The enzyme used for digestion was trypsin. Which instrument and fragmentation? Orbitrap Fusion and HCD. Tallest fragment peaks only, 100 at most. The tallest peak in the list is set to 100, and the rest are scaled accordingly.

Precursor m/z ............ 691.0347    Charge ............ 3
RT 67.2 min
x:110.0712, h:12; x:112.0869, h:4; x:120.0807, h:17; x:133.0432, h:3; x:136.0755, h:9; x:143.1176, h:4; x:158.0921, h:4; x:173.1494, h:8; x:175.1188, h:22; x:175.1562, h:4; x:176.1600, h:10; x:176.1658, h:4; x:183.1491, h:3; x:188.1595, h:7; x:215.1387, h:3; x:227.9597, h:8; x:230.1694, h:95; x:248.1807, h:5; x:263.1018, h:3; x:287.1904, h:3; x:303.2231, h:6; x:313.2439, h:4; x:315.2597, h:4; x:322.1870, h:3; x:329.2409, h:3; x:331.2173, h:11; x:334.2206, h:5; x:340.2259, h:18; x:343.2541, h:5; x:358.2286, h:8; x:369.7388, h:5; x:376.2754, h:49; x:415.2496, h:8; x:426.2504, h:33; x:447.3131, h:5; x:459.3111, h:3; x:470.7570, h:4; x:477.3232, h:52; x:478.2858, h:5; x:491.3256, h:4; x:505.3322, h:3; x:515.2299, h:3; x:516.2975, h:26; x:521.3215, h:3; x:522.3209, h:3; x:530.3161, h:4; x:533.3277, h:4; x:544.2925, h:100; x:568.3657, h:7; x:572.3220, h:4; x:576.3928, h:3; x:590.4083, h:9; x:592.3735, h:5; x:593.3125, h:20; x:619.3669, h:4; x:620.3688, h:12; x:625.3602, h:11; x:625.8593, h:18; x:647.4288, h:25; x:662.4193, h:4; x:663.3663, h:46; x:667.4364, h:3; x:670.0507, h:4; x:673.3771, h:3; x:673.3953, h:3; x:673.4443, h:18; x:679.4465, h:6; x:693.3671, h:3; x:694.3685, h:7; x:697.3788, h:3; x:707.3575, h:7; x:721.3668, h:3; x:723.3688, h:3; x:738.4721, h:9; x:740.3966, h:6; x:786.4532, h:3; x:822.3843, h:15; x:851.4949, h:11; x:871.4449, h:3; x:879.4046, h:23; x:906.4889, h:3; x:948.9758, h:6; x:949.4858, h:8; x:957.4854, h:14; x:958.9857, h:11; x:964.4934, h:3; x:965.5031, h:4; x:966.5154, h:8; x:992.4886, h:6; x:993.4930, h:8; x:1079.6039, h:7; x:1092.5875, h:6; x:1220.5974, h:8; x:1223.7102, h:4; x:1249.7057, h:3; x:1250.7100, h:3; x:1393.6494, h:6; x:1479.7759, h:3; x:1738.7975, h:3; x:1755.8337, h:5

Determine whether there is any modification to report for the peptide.
Yes, namely a TMT 6/10/11-plex tag on the N-terminus and a TMT 6/10/11-plex tag on K12.

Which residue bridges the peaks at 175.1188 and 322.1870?
Here the gap is 147.0682, a match for phenylalanine (F) with its residue mass of 147.0684.

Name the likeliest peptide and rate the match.
(+229.16)-TFDNDGLIDGDK(+229.16)FR - 99%

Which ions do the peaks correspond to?
175.12 [y1] | 322.19 [y2] | 679.45 [y3] | 340.23 [y3++] | 851.49 [y5] | 426.25 [y5++] | 966.52 [y6] | 1079.60 [y7] | 1249.71 [y9] | 625.36 [y9++] | 331.22 [b1] | 478.29 [b2] | 593.31 [b3] | 707.36 [b4] | 822.38 [b5] | 879.40 [b6] | 992.49 [b7] | 1220.60 [b9] | 158.09 [y1-NH3] | 662.42 [y3-NH3] | 949.49 [y6-NH3] | 303.22 [a1] | 964.49 [a7] | 530.32 [int GDK(+229.16)] | 112.09 [imm R-NH3] | 120.08 [imm F] | 230.17 [cleaved tag] | 1250.71 [y9 13C]